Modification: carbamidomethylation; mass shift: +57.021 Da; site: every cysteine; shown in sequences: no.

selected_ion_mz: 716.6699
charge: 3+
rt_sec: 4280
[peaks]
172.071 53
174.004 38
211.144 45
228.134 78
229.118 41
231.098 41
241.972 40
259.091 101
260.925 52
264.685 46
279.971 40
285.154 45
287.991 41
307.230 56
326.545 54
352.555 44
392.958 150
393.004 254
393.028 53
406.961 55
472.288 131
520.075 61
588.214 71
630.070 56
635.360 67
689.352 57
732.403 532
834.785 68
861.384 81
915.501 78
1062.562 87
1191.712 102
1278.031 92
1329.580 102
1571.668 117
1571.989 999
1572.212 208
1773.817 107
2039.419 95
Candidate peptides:
#1 NGIPMYYDDLAYPYPSIR | 90%
Elemental formula: C100H142N22O29S; Monoisotopic mass: 2147.0034 Da; Precursor mass error: -7.2 ppm; Share of listed intensity explained: 25%; Cleavages seen: 6 of 17; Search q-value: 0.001; Protein's organism: Schistosoma mansoni; Measured neutral mass: 2146.988 Da; Order not fixed by the main ion series: N1-G2, P4-Y12, S16-R18
Annotated peaks:
m/z 472.29: y4
m/z 635.36: y5
m/z 732.40: y6
m/z 172.07: b2
m/z 285.15: b3
m/z 1773.82: b15
m/z 228.13: y4-NH3²⁺
m/z 1062.56: y9-NH3

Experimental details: Sample: Schistosoma mansoni. The sample: material: esophageal fragment of adult worm; time: adult, 45 days after mouse infection. The digestion used trypsin. Instrument | Q Exactive HF.